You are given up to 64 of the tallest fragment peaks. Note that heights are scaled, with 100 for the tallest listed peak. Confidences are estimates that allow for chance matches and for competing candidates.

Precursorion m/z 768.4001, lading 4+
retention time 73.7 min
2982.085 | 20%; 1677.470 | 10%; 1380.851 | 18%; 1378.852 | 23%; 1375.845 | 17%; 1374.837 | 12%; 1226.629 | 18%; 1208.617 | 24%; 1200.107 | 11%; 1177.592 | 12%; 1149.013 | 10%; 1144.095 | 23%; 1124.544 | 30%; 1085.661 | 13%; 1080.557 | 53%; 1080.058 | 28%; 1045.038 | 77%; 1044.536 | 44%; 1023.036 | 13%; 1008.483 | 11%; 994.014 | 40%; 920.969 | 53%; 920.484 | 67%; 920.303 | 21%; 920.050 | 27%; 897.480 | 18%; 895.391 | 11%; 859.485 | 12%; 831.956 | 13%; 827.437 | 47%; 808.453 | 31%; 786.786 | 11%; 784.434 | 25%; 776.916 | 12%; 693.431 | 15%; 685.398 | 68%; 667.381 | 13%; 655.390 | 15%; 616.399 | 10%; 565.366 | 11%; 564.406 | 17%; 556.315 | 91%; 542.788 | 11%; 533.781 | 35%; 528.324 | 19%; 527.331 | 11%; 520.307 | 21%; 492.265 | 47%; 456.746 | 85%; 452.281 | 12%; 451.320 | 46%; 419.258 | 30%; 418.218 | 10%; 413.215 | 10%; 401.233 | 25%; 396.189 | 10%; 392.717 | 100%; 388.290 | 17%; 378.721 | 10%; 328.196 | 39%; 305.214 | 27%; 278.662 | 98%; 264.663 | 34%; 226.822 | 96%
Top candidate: (tmtpro)-GGHVEQATFWTGLRPMTPDGTPVVGR
Reliability: very strong, 99%
Molecular formula: C130[13C]7H213N37[15N]2O39S; Calculated monoisotopic mass: 3069.5779 Da; Error: -2.2 ppm; Matched intensity: 62%; Bonds covered: 14 of 25; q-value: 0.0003
Peak labels:
278.662,b3++
305.214,tag ion
328.196,b4++
392.717,b5++
419.258,b2
456.746,b6++
492.265,b7++
527.331,y5
528.324,a3
533.781,b8-H2O++
542.788,b8++
556.315,b3
655.390,b4
667.381,y7-H2O
685.398,y7
776.916,y15++
784.434,b5
827.437,y16++
897.480,y9
920.484,y17++
994.014,y18++
1044.536,y19++
1045.038,y19++ isotope
1080.058,y20++
1080.557,y20++ isotope
1144.095,y21++
1200.107,y22-NH3++
1208.617,y22++
1226.629,y12

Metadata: Digestion protease: trypsin. Acquired on Orbitrap Fusion Lumos.